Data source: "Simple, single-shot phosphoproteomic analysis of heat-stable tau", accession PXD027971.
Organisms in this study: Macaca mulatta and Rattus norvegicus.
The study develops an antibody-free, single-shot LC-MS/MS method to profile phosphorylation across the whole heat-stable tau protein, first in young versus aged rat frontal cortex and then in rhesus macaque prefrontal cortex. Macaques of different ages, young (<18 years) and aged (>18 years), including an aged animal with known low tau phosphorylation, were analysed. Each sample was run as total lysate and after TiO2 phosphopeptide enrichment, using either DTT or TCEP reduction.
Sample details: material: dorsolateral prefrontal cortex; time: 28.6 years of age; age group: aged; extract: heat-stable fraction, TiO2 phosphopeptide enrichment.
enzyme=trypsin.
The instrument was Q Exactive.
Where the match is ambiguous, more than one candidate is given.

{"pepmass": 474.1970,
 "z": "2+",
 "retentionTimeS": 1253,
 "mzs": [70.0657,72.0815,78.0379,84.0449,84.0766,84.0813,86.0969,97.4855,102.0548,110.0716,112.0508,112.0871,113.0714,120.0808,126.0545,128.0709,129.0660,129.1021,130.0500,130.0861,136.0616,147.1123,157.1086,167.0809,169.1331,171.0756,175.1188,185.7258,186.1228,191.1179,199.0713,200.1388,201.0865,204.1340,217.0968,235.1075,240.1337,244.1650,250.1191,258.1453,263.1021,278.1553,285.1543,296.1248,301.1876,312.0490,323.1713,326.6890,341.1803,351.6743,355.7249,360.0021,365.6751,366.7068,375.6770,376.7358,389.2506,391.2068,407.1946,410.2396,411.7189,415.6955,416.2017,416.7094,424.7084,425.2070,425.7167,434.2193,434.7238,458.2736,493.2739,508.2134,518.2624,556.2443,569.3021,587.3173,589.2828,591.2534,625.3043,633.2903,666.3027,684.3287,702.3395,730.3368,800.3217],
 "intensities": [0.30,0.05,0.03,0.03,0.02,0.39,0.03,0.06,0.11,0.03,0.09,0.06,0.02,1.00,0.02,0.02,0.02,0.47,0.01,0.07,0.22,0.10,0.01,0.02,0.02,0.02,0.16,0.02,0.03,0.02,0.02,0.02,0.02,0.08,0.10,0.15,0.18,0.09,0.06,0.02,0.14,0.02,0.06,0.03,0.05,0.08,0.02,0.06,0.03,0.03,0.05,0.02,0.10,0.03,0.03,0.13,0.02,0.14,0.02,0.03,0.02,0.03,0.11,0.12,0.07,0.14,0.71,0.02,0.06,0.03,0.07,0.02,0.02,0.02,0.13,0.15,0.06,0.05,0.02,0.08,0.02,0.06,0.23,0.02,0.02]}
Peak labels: {"y(1) +K": 147.1123, "y(2) +G": 204.1340, "y(4) +GK": 389.2506, "y(5) +S[+79.9663]": 556.2443, "y(7) +DE": 800.3217, "b(2) +FD": 263.1021, "y(1)-H2O": 129.1021, "y(1)-NH3": 130.0861, "y(2)-H2O": 186.1228, "y(5)-H3PO4": 458.2736, "y(6)-H3PO4": 587.3173, "y(7)-H3PO4": 702.3395, "y(7)-H3PO4^2": 351.6743, "a(2)": 235.1075, "prec-H3PO4^2": 425.2070, "Imm-E-H2O": 84.0449, "Imm-K-NH3": 84.0813, "Imm-E": 102.0548, "Imm-F": 120.0808}
Likeliest peptide: FDES[+79.9663]GKGK
Certainty: 99%
PTMs: phosphorylation on S4 | Intensity explained: 43% | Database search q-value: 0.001 | Observed mass: 946.379 Da | Residues the ladder does not order: G5-K6